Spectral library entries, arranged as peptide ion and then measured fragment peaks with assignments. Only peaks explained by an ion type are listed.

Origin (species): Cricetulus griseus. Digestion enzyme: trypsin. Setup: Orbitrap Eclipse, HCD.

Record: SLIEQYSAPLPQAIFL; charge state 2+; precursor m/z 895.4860
173.129, int 13 "a2" | 201.124, int 35 "b2" | 261.159, int 12 "y2-H2O"
279.170, int 74 "y2" | 297.155, int 100 "internal PQA" | 314.208, int 23 "b3"
410.239, int 58 "internal LPQA" | 436.254, int 16 "internal PLPQ" | 443.249, int 22 "b4"
507.290, int 47 "internal PLPQA" | 571.303, int 14 "b5" | 620.375, int 23 "internal PLPQAI"
688.399, int 53 "y6" | 734.366, int 24 "b6" | 874.425, int 34 "b8-H2O"
892.447, int 34 "b8" | 898.532, int 25 "y8" | 989.484, int 19 "b9"
1084.547, int 23 "b10-H2O" | 1102.573, int 39 "b10" | 1398.711, int 20 "b13"
Reliability: 0.99

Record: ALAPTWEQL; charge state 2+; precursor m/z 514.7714
132.101, int 48 "y1" | 157.133, int 83 "a2" | 159.091, int 25 "immonium W"
185.128, int 100 "b2" | 242.150, int 25 "y2-H2O" | 243.133, int 40 "y2-NH3"
252.133, int 5 "internal APT-H2O" | 256.167, int 11 "b3" | 260.163, int 11 "y2"
270.145, int 10 "internal APT" | 367.176, int 9 "internal PTW-H2O" | 385.185, int 7 "internal PTW"
436.254, int 5 "b5-H2O" | 456.227, int 12 "internal APTW" | 557.266, int 21 "y4-H2O"
558.261, int 7 "y4-NH3" | 612.345, int 6 "a6" | 640.336, int 11 "b6"
642.287, int 18 "internal PTWEQ" | 773.375, int 10 "y6" | 844.420, int 9 "y7"
Reliability: 0.95

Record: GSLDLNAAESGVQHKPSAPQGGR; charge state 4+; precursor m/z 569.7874
158.092, int 18 "y1-NH3" | 175.119, int 12 "y1" | 240.134, int 29 "b3-H2O"
257.641, int 16 "y5++" | 343.161, int 18 "internal DLN" | 373.173, int 16 "b4"
414.200, int 12 "internal DLNA" | 486.259, int 21 "b5" | 514.273, int 18 "y5"
517.777, int 13 "y10++" | 535.942, int 12 "y16+++" | 536.275, int 18 "y16+++ 13C"
572.805, int 11 "y11-H2O++" | 573.294, int 13 "y11-NH3++" | 597.639, int 15 "y18+++"
659.852, int 24 "y13++" | 703.367, int 54 "y14++" | 752.373, int 11 "y8-NH3"
758.884, int 14 "y15-H2O++" | 759.385, int 16 "y15-NH3++" | 767.885, int 66 "y15++"
769.392, int 91 "y8" | 794.398, int 12 "b16-NH3++" | 803.406, int 100 "y16++"
837.420, int 12 "b17-H2O++" | 838.923, int 33 "y17++" | 839.423, int 44 "y17++ 13C"
895.947, int 29 "y18++" | 896.449, int 36 "y18++ 13C" | 897.482, int 22 "y9"
Reliability: 0.99